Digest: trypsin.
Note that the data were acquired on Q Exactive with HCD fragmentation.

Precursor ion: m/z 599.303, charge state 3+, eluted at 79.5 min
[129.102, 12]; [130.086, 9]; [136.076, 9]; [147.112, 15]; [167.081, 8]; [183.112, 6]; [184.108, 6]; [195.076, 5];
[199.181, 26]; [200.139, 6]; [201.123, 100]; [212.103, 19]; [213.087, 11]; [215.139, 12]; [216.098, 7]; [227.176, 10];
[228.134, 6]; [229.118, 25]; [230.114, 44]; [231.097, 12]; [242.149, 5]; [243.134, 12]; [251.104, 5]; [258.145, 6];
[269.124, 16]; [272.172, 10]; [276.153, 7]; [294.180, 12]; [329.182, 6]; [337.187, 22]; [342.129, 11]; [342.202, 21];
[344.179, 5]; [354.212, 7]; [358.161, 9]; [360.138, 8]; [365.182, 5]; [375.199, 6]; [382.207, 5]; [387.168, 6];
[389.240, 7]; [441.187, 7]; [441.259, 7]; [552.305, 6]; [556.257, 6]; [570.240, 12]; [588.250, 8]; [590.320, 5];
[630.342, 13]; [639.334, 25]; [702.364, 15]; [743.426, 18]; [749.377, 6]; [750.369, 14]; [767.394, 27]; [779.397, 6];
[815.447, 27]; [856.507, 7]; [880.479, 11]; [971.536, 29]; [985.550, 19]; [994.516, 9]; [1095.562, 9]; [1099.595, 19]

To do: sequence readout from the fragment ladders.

With a charge of 3+, the precursor at m/z 599.303 amounts to 1794.887 Da as a neutral molecule.

y ladder from the C-terminus, baseline water + proton = 19.018:
y1 147.112: +128.094 = K
y2 276.153: +129.041 = E
y3 389.240: +113.087 = L/I
y4 552.305: +163.065 = Y
y5 639.334: +87.029 = S
y6 767.394: +128.060 = Q
y7 880.479: +113.085 = L/I
y8 994.516: +114.037 = N
y9 1095.562: +101.046 = T
From the last y ion up to MH+: 700.33 = a gap, left open

b series, N-terminal end first, starting from the mass of a proton (1.007):
b2 229.118: +228.111 = a gap (could be D + L/I, or E + V, or M + P, in either order)
b3 358.161: +129.043 = E
b5 588.250: +230.089 = a gap (could be E + T, or M + V, in either order)

Across the two ladders, b 588.250 to the complement of y 1095.562: 113.09 = L/I

Reading, N- to C-terminus: [gap 228.111]E[gap 230.089]LTNLQSYLEK (unresolved stretches are given as masses). Read L as L or I.

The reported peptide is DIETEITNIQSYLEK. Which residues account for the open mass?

228.111: DI, 228.111 by calculation
230.089: TE, 230.090 by calculation
The whole peptide comes to 1794.889 Da, against 1794.887 measured.

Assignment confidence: very high
Annotation:
  129.102 y1-18
  130.086 y1-17
  136.076 imm. Y
  147.112 y1
  201.123 a2
  229.118 b2
  258.145 y2-18
  276.153 y2
  329.182 int(ITN)
  342.129 int(ETE-18)
  344.179 int(IET)
  358.161 b3
  360.138 int(ETE)
  375.199 y6-18^2+
  389.240 y3
  552.305 y4
  570.240 b5-18
  588.250 b5
  639.334 y5
  749.377 y6-18
  750.369 y6-17
  767.394 y6
  880.479 y7
  994.516 y8
  1095.562 y9